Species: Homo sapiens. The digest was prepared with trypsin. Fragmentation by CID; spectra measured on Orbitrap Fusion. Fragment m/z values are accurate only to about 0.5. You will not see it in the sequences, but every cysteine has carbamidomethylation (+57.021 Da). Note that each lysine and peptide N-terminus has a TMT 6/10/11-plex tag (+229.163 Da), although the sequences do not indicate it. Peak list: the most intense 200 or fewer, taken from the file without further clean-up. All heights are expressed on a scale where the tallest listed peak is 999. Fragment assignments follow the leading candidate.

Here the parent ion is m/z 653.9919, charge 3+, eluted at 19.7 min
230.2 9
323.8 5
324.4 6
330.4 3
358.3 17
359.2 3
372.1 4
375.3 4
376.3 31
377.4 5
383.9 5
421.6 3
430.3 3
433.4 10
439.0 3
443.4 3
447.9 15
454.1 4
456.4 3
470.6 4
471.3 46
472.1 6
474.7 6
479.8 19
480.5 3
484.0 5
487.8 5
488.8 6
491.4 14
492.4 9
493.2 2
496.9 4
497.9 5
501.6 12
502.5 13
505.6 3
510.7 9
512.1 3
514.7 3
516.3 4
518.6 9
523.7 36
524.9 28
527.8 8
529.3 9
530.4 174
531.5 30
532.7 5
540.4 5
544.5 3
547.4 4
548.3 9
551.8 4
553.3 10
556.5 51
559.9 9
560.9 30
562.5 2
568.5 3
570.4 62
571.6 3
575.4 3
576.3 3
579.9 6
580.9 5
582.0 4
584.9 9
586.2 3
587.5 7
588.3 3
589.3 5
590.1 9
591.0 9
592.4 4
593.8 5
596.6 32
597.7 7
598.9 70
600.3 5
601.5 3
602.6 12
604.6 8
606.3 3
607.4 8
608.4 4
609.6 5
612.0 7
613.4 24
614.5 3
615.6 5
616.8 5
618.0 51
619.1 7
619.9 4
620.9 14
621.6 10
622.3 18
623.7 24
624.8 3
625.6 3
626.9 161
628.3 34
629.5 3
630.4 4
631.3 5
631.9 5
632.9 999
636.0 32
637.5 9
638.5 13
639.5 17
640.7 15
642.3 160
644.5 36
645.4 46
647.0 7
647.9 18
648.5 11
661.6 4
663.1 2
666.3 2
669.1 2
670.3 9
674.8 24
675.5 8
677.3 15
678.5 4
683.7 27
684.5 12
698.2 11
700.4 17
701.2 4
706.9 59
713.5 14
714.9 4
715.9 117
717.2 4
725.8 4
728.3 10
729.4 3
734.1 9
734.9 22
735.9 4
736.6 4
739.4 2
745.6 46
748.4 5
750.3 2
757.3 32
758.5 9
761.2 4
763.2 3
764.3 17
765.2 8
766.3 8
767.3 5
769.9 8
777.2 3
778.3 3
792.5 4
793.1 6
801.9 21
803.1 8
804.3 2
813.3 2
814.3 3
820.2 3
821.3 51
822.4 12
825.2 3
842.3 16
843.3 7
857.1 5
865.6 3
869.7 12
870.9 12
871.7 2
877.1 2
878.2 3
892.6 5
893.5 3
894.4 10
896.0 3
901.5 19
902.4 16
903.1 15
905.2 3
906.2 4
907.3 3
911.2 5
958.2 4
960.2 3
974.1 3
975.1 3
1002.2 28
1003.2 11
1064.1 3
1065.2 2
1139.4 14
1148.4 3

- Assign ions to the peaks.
  m/z 376.3: y1+ +K
m/z 530.4: y3+ +PG
m/z 745.6: y11++
m/z 801.9: y12++ +L
m/z 471.3: b2+ +QL
m/z 570.4: b7++
m/z 598.9: b8++ +G
m/z 642.3: b9++ +S
m/z 715.9: b10++ +M[Oxidation]
m/z 706.9: b10-H2O++
m/z 377.4: y1+ isotope
m/z 472.1: b2+ isotope
m/z 531.5: y3+ isotope

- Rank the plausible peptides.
  QLPCNCHGSM[Oxidation]PGK 99%

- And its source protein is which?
  tRNA (guanine(27)-N(2))-dimethyltransferase (TRMT1L, Q7Z2T5), residues 510 to 522.

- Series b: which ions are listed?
  b2, b7, b8, b9 and b10.